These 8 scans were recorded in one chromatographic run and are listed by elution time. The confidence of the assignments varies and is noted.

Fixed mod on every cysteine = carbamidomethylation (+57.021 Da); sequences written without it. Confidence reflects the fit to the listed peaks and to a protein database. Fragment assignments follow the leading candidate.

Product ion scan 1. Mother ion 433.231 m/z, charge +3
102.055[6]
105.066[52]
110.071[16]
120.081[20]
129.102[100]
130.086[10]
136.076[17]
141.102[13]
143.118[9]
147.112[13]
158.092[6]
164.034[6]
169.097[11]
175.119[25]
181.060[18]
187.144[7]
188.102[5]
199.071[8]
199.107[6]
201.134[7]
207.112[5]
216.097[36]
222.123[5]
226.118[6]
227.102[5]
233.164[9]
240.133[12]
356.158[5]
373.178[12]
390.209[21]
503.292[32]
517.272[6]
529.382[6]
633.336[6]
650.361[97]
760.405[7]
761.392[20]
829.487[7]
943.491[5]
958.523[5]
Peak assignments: {"y1": 147.112, "y8": 943.491, "y1-H2O": 129.102, "y1-NH3": 130.086, "b2-H2O": 240.133, "b3-H2O(2+)": 169.097, "a1": 102.055, "imm(H)": 110.071, "imm(F)": 120.081}
Proposed peptides:
  EKPAFAHELQK: 60%
  NTLYLQMSSLK: 10%
Observed mass: 1296.671 Da

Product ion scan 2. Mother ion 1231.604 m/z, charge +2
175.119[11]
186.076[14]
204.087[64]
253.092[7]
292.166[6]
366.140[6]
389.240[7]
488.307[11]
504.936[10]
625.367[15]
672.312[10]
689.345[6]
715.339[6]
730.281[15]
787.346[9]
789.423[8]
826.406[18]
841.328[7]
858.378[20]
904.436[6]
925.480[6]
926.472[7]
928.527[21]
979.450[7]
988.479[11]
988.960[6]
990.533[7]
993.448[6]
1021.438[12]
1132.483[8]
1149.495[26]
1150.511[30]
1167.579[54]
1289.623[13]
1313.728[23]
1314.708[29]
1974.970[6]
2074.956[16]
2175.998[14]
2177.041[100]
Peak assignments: {"y3": 389.240, "y4": 488.307, "y5": 625.367, "y11": 1313.728, "b2": 292.166, "b5": 672.312, "b6": 787.346, "b7": 858.378, "b8": 1021.438, "b9": 1149.495, "b9-NH3": 1132.483, "b16-NH3(2+)": 979.450, "a8": 993.448}
Proposed peptides:
  YKQDHDAYQPLLSDYHVLEK: 90%
Species: Schistosoma mansoni
Observed mass: 2461.193 Da
Order not fixed by the main ion series: Y1-K2, Q3-H5, P10-Y15, L18-K20

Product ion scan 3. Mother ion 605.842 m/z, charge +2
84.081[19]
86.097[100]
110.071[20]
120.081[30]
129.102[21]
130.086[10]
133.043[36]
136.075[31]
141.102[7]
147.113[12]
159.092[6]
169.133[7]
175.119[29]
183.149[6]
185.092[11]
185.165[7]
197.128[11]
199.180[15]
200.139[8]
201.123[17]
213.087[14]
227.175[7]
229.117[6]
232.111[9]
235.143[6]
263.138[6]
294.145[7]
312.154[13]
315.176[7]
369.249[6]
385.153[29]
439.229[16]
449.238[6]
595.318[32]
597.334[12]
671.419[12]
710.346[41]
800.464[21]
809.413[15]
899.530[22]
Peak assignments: {"y1": 175.119, "y7": 671.419, "y8": 800.464, "y9": 899.530, "b2": 213.087, "b3": 312.154, "b3-H2O": 294.145, "a2": 185.092, "parent-NH3(2+)": 597.334, "imm(L/I)": 86.097}
Proposed peptides:
  DPVVEAAAVALR: 90%
Species: Schistosoma mansoni
Observed mass: 1209.669 Da
Order not fixed by the main ion series: D1-P2, A6-L11

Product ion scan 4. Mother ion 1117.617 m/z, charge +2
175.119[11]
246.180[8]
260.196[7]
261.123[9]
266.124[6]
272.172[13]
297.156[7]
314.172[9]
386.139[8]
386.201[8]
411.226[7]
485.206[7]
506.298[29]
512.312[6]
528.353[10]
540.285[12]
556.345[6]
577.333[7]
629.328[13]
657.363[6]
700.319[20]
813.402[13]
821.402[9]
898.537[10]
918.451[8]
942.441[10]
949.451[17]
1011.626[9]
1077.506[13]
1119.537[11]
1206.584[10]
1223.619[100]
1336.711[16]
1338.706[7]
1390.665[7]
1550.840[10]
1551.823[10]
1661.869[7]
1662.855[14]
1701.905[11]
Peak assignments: {"y4": 540.285, "y5": 700.319, "y6": 813.402, "y7": 942.441, "y10": 1223.619, "y11": 1336.711, "y13": 1550.840, "b5": 556.345, "b8": 898.537, "b9": 1011.626, "y3-NH3": 386.201, "y10-NH3": 1206.584, "y14-NH3": 1661.869, "a5": 528.353, "int. HQ": 266.124, "int. ALE": 314.172, "int. PALE": 411.226}
Proposed peptides:
  KINSIQTLLPALELCHQQK: 90%
Observed mass: 2233.219 Da
Order not fixed by the main ion series: K1-I5, T7-L8, P10-L12, H16-K19

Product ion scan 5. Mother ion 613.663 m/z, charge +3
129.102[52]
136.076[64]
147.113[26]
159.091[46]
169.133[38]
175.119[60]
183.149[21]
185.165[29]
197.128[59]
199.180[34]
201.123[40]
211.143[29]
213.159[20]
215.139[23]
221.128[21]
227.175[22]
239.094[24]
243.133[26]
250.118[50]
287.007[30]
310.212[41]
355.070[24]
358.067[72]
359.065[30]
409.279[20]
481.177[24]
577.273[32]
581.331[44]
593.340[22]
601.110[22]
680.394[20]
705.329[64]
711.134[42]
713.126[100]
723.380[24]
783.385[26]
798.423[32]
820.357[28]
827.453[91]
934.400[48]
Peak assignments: {"y1": 175.119, "y4": 577.273, "y6": 705.329, "b6": 581.331, "b7": 680.394, "a2": 129.102, "int. PVI": 310.212, "int. PVIV": 409.279, "imm(W)": 159.091}
Proposed peptides:
  VGDPVIVLLNNGAWSER: 90%
Observed mass: 1837.967 Da
Order not fixed by the main ion series: V1-I6, L8-N11, G12-A13, W14-E16

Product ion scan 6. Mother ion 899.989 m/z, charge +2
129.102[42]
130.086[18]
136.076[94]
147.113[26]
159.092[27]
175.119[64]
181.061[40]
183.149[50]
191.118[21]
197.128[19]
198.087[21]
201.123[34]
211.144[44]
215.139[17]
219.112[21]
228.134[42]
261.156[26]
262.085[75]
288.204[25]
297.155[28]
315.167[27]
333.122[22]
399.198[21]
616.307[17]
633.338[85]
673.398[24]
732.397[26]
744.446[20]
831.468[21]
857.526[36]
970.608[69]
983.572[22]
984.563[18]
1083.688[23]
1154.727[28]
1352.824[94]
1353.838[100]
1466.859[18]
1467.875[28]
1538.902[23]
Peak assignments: {"y1": 175.119, "y2": 288.204, "y6": 673.398, "y8": 857.526, "y9": 970.608, "y10": 1083.688, "y11": 1154.727, "y13": 1352.824, "y14": 1466.859, "b2": 262.085, "b3": 333.122, "b2-CH4SO": 198.087, "y13 13C": 1353.838}
Proposed peptides:
  NM[+15.9949]ANPTAILLASANLLR: 90%
Species: Schistosoma mansoni
Observed mass: 1797.963 Da
Order not fixed by the main ion series: N1-M2, P5-T6, L10-A11, S12-L15

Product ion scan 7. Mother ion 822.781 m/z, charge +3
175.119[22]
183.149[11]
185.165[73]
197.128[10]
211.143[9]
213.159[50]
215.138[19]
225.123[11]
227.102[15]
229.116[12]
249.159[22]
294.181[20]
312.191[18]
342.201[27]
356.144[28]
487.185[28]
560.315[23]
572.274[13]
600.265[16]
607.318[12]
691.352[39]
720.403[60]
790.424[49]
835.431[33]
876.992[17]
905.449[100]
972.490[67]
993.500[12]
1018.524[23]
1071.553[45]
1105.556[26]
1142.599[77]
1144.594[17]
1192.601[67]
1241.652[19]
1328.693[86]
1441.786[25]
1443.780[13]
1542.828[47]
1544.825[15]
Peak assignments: {"y1": 175.119, "y5": 607.318, "y6": 720.403, "y7": 835.431, "y8": 972.490, "y9": 1071.553, "y10": 1142.599, "y11": 1241.652, "y12": 1328.693, "y13": 1441.786, "y14": 1542.828, "y16(2+)": 876.992, "b2": 213.159, "b3": 342.201, "a2": 185.165, "int. PL-CO": 183.149, "int. LT-H2O": 197.128, "int. PL": 211.143, "int. LT": 215.138, "int. VE": 229.116, "int. PLT-H2O": 294.181, "int. PLT": 312.191}
Proposed peptides:
  LVELGSDPLTLSVAVHDIGEFVR: 99%
Species: Schistosoma mansoni
Observed mass: 2465.321 Da
Order not fixed by the main ion series: L1-V2, L4-D7, P8-L9, G19-V22

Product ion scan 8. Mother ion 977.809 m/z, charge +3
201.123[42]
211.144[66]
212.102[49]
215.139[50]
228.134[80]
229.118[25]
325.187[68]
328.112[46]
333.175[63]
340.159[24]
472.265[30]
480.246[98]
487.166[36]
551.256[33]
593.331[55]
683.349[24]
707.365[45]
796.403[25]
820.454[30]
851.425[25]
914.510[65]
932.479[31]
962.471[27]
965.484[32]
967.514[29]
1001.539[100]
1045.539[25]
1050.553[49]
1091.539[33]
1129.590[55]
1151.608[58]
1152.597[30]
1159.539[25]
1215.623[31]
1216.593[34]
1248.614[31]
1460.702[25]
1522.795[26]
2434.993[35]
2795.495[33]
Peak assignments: {"y3": 333.175, "y4": 480.246, "y5": 593.331, "y6": 707.365, "y7": 820.454, "y8": 967.514, "y10": 1215.623, "y21(2+)": 1216.593, "y10-CH4SO": 1151.608, "a2": 215.139, "int. PLN": 325.187}
Proposed peptides:
  ELKEM[+15.9949]LDESPGPLNFTM[+15.9949]FINLFGEK: 90%
Species: Schistosoma mansoni
Observed mass: 2930.405 Da
Order not fixed by the main ion series: E1-E4, M5-F15, T16-M17, G23-K25

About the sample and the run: The sample analysed here came from Schistosoma mansoni. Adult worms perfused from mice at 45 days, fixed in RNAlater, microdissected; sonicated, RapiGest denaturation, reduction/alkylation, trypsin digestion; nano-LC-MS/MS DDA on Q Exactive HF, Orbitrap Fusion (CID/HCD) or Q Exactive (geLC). Recorded for this sample: material: male head; time: adult, 45 days after mouse infection; sex: male. The enzyme used for digestion was trypsin.